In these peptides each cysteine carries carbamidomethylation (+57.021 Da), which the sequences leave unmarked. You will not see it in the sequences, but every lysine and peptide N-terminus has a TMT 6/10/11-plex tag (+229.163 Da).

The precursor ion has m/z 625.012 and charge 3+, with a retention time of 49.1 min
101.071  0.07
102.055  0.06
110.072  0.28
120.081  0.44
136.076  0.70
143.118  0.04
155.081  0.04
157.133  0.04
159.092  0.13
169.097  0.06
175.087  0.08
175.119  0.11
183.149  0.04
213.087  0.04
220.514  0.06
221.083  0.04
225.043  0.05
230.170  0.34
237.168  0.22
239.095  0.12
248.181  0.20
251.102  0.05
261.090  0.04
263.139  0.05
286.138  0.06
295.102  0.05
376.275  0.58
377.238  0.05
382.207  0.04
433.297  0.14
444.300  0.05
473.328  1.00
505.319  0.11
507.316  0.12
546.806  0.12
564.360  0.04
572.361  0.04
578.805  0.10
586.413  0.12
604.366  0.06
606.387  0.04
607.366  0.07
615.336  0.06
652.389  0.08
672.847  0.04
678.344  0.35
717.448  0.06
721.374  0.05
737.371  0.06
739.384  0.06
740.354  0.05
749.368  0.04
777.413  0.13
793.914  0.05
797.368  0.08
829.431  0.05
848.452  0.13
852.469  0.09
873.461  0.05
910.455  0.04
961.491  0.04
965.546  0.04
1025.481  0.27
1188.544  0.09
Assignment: EM[Oxidation]SFGLDYVIPK 0.99
Calculated mass: 1872.0109 Da
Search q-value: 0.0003
Measured neutral mass: 1872.014 Da
Order taken from the database: E1-F4
Fragment ions:
376.275,y(1)
473.328,y(2)
237.168,y(2)²⁺
586.413,y(3)
740.354,b(4)
797.368,b(5)
910.455,b(6)
1025.481,b(7)
1188.544,b(8)
263.139,YV internal
286.138,GLD internal
102.055,Imm-E
120.081,Imm-F
136.076,Imm-Y
230.170,whole tag

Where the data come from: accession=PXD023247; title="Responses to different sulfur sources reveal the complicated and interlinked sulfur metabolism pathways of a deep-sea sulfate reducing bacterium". The specimen is from Oceanidesulfovibrio marinus. Sample conditions: run type: fraction series; strain: CS1; material: cells. Proteins were cut into peptides with trypsin. Recorded with HCD fragmentation (instrument: Q Exactive Plus).